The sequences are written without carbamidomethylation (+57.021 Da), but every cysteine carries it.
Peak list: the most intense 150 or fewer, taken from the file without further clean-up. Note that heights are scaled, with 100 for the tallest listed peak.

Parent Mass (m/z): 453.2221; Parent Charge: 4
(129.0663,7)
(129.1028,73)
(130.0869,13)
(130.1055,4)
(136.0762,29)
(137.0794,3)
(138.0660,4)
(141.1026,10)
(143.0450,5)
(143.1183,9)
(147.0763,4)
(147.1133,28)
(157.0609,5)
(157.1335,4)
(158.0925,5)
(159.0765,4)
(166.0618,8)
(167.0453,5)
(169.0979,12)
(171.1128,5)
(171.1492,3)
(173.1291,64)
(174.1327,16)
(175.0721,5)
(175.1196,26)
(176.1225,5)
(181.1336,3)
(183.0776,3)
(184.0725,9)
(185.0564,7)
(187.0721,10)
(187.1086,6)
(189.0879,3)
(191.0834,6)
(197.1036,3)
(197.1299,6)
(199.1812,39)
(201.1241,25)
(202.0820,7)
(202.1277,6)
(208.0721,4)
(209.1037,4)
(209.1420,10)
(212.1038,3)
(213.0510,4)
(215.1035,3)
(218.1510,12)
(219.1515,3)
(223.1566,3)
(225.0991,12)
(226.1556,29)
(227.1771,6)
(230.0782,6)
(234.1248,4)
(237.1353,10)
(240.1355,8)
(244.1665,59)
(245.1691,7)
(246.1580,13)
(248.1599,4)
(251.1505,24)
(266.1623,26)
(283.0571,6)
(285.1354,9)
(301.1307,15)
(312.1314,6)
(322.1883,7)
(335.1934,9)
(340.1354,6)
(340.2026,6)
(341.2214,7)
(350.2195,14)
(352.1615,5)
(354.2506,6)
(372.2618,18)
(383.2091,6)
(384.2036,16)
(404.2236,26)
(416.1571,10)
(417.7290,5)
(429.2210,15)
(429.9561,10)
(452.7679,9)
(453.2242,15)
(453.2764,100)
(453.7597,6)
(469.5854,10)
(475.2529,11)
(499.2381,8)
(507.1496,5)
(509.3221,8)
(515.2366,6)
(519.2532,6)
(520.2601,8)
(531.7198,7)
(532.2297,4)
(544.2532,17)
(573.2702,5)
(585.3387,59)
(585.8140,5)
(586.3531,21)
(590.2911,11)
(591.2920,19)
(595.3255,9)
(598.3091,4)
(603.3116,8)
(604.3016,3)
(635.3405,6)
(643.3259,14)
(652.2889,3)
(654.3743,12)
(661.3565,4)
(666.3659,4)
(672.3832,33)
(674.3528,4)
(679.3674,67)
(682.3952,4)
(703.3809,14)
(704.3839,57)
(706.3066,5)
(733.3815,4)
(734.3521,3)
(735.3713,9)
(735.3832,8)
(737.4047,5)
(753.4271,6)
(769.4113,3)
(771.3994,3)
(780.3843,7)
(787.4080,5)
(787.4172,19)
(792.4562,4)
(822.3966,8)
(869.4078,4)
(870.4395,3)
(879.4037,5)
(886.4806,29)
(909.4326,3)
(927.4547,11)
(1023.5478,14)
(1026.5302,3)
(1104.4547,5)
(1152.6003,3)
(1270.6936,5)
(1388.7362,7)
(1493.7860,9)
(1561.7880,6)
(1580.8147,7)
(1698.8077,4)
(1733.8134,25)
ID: NDSSHVFHVDYHKPK (prob. 0.99)
Modifications: none
Monoisotopic mass: 1808.8594 Da
Error: -0.1 ppm
Explained intensity: 29%
Bonds covered: 13 of 14
Protein's organism: Streptomyces rimosus
Observed mass: 1808.859 Da
Peak assignments:
147.1133  y1
244.1665  y2
372.2618  y3
509.3221  y4
672.3832  y5
787.4172  y6
886.4806  y7
1023.5478  y8
585.8140  y9++
635.3405  y10++
469.5854  y11+++
1493.7860  y12
1580.8147  y13
230.0782  b2
129.1028  y1-H2O
130.0869  y1-NH3
226.1556  y2-H2O
354.2506  y3-H2O
769.4113  y6-H2O
1152.6003  y9-H2O
1388.7362  y11-H2O
213.0510  b2-NH3
312.1314  b6-NH3++
202.0820  a2
453.2242  p++++
352.1615  internal HVD
384.2036  internal HVF
416.1571  internal DYH
544.2532  internal DYHK
136.0762  immonium Y
130.1055  y1-H2O isotope
137.0794  immonium Y isotope
245.1691  y2 isotope

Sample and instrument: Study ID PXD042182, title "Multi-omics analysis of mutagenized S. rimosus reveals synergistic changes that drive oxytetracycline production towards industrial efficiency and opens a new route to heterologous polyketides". The sample is from Streptomyces rimosus subsp. rimosus. Sample conditions: material: cells. Proteins were subjected to digestion with trypsin. Instrument: Q Exactive HF. The software merged each recognised isotope cluster into one peak at charge 1.